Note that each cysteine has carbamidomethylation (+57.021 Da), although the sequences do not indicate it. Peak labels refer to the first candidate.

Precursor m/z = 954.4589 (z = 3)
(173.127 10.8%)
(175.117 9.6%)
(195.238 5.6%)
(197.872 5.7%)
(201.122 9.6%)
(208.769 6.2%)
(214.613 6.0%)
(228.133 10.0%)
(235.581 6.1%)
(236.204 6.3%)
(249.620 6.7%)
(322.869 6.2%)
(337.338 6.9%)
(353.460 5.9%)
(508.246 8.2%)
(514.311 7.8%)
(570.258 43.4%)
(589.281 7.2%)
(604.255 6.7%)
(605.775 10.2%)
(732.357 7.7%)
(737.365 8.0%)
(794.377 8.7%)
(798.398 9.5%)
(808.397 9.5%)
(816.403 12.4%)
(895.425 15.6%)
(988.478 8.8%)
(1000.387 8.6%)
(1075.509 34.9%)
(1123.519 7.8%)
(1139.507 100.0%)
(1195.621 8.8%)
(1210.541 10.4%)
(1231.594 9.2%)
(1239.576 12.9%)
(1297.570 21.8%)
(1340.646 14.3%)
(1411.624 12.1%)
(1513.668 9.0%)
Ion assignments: y1 = 175.12, y6 = 794.38, y7 = 895.43, y9 = 1139.51, y9^2 = 570.26, y10 = 1210.54, y10^2 = 605.78, y11 = 1297.57, y12 = 1411.62, b2 = 201.12, b6 = 589.28, b8 = 816.40, b10 = 988.48, y9-64 = 1075.51, b8-18 = 798.40, a2 = 173.13, internal-VQ = 228.13
Best match: SLSSDVQVATFTLTNSAPM(+15.99)TQSFQER [0.80]; or SLSSDVQVATFTLTNSAP(+15.99)MTQSFQER [0.10]
The fragments leave the site open.
Observed mass: 2860.355 Da

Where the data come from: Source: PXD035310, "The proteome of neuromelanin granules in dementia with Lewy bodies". Taxon: Homo sapiens. For digestion, trypsin was used. These are HCD spectra acquired on Orbitrap Fusion Lumos.